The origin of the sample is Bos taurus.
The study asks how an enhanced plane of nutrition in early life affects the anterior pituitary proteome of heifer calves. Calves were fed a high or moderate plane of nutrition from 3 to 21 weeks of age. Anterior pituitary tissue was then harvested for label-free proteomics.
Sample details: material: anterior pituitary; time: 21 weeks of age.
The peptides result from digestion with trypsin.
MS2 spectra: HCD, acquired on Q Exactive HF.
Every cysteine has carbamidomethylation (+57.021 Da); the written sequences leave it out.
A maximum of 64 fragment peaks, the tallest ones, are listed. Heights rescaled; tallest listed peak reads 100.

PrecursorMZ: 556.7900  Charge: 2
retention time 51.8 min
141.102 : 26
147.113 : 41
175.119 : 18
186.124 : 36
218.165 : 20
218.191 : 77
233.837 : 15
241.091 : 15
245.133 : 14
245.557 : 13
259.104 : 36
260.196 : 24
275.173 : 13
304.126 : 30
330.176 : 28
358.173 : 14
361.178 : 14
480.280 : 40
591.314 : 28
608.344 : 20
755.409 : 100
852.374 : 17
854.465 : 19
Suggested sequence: GSNVFQGYLK (very strong)
PTMs: none; Molecular formula: C51H77N13O15; Monoisotopic mass: 1111.5662 Da; Intensity explained: 55%; Bond coverage: 6 of 9; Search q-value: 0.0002; Organism: Bos taurus; Measured neutral mass: 1111.565 Da; Stretches of unproven order: G1-N3, G7-Y8
Fragment ions: y1 at 147.113; b3-H2O at 241.091; b3 at 259.104; y2 at 260.196; a4 at 330.176; b4 at 358.173; y4 at 480.280; y5-NH3 at 591.314; y5 at 608.344; y6 at 755.409; y7 at 854.465